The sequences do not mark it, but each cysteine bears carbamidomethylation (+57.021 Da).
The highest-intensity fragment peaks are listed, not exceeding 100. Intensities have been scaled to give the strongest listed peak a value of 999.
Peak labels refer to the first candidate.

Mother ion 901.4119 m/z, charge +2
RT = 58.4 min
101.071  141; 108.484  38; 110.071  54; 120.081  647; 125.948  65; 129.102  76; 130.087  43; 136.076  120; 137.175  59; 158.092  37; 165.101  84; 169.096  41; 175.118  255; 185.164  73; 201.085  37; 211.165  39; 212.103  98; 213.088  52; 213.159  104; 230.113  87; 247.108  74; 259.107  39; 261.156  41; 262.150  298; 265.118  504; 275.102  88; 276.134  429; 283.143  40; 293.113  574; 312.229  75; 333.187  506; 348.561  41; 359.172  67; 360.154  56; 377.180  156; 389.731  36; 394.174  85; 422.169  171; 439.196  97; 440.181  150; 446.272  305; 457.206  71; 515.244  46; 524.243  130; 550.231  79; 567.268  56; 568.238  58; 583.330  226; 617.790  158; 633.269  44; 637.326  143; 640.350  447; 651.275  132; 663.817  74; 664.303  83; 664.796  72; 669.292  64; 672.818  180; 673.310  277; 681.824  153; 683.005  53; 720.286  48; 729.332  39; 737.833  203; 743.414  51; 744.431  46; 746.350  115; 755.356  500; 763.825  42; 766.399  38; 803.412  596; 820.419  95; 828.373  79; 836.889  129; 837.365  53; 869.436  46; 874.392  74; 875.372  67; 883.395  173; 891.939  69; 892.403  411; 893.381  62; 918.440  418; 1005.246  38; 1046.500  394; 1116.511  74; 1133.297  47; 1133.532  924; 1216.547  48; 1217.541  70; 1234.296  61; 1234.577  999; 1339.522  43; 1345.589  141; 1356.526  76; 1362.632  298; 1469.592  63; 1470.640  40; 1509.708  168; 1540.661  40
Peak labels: y1 +R (175.118) | y2 +S (262.150) | y3 +A (333.187) | y4 +L (446.272) | y5 +H (583.330) | y6 +G (640.350) | y7 +Y (803.412) | y8 +D (918.440) | y9 +Q (1046.500) | y10 +S (1133.532) | y10++ (567.268) | y11 +T (1234.577) | y11++ (617.790) | y12 +Q (1362.632) | y12++ (681.824) | y13 +F (1509.708) | y13++ (755.356) | y14++ +Y (836.889) | b2 +EY (293.113) | b3 +F (440.181) | b4 +Q (568.238) | b5 +T (669.292) | b13 (1540.661) | y1-NH3 (158.092) | y9-NH3++ (515.244) | y10-NH3 (1116.511) | y11-NH3 (1217.541) | y12-H2O++ (672.818) | y12-NH3++ (673.310) | y13-H2O++ (746.350) | y14-NH3++ (828.373) | b2-H2O (275.102) | b3-H2O (422.169) | b4-H2O (550.231) | b5-H2O (651.275) | b11-NH3 (1339.522) | a2 (265.118) | prec-H2O++ (892.403) | int(QT-H2O) (212.103) | int(QT) (230.113) | int(FQ) (276.134) | int(FQT-H2O) (359.172) | int(FQT) (377.180) | int(YFQ) (439.196) | Imm-Q (101.071) | Imm-H (110.071) | Imm-F (120.081) | Imm-Y (136.076)
ID: EYFQTSQDYGHLASR - 99%
Mods: none
Mass error: +1.4 ppm
Share of listed intensity explained: 77%
Bond coverage: 14 of 14
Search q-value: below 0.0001
Observed mass: 1800.809 Da
Residues the ladder does not order: none

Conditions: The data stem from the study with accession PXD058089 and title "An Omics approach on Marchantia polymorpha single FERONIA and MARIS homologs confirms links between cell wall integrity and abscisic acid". The sample under study is from Marchantia polymorpha. The sample: run type: fraction series; material: thallus with rhizoids; pooled conditions: Tak-1, Tak-2, Mpfer-1, Mpmri-1; extract: strong cation exchange fractionation; fraction: SCX fraction 8. Digestion of the proteins employed trypsin. Note that the data were acquired on Q Exactive Plus with HCD fragmentation.